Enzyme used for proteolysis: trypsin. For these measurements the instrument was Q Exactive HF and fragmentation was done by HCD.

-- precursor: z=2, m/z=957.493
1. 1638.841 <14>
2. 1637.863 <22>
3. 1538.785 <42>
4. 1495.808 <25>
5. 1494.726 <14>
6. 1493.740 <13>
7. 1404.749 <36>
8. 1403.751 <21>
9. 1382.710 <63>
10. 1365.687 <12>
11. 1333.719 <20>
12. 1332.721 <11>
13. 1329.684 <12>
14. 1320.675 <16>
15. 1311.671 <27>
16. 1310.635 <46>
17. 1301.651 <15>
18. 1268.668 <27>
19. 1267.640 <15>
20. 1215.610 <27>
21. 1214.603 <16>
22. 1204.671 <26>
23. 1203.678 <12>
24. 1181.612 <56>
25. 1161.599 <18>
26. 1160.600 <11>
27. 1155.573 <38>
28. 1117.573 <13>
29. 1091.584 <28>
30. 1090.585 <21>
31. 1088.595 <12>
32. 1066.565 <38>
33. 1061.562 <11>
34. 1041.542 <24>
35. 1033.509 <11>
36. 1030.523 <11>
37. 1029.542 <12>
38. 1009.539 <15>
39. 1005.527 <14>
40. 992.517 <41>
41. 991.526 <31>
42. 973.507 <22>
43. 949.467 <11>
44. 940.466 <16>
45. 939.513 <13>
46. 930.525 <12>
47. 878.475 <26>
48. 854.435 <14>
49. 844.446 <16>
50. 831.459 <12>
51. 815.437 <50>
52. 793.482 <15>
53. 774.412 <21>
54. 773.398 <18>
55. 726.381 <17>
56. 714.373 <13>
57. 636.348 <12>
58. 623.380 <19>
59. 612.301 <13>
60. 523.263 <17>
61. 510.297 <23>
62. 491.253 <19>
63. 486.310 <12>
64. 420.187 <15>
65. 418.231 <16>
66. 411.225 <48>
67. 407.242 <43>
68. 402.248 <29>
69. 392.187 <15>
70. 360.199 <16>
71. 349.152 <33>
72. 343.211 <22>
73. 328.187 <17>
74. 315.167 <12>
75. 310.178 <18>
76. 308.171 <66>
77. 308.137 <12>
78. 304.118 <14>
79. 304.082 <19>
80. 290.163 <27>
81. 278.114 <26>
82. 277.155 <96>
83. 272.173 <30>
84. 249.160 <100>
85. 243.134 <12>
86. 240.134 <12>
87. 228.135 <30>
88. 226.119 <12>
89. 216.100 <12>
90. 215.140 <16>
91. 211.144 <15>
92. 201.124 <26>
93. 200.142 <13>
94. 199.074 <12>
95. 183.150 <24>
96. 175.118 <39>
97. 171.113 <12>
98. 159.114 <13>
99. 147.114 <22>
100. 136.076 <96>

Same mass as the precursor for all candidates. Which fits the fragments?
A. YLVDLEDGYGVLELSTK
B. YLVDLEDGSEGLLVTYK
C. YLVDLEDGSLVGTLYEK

B fits best. A count of matched b and y ions gives 8 for A, 13 for B and 9 for C.

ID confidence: very high
Peak identities: y_1 at 147.114 | y_2 at 310.178 | y_3 at 411.225 | y_4 at 510.297 | y_5 at 623.380 | y_7 at 793.482 | y_9 at 1009.539 | y_10 at 1066.565 | y_11 at 1181.612 | y_12 at 1310.635 | y_14 at 1538.785 | y_15 at 1637.863 | b_2 at 277.155 | b_4 at 491.253 | y_9-NH3 at 992.517 | a_2 at 249.160 | int. LVD at 328.187 | Imm-Y at 136.076
Probable second peptide in the scan: GIHVINTPAASSESVAELVFAHLYGGAR/3 at m/z 956.16, with b_2 at 171.113 | y_1 at 175.118 | b_3 at 308.171 | y_4 at 360.199 | b_4 at 407.242 | y_5 at 523.263 | y_6 at 636.348 | y_8 at 844.446 | y_10 at 1090.585 | y_11 at 1203.678 | y_12 at 1332.721 | y_13 at 1403.751